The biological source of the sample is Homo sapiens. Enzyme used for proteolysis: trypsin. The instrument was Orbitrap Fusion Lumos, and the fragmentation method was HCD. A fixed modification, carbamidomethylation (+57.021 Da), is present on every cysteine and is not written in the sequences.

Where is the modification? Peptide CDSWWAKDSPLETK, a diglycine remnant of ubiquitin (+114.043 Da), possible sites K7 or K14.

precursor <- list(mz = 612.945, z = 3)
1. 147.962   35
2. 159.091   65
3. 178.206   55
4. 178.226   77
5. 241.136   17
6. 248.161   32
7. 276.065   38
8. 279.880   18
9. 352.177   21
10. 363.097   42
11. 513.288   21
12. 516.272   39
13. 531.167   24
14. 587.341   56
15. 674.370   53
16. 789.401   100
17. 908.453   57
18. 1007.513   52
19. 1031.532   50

K7 is the site: CDSWWAK(+114.04)DSPLETK. Ion evidence (y5 at 587.341, y6 at 674.370 and y7 at 789.401) fits K7, not K14.

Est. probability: 99%
Peaks accounted for: 159.091 is imm(W), 248.161 is y2, 276.065 is b2, 363.097 is b3, 516.272 is y8(2+), 531.167 is b4-18, 587.341 is y5, 674.370 is y6, 789.401 is y7, 1031.532 is y8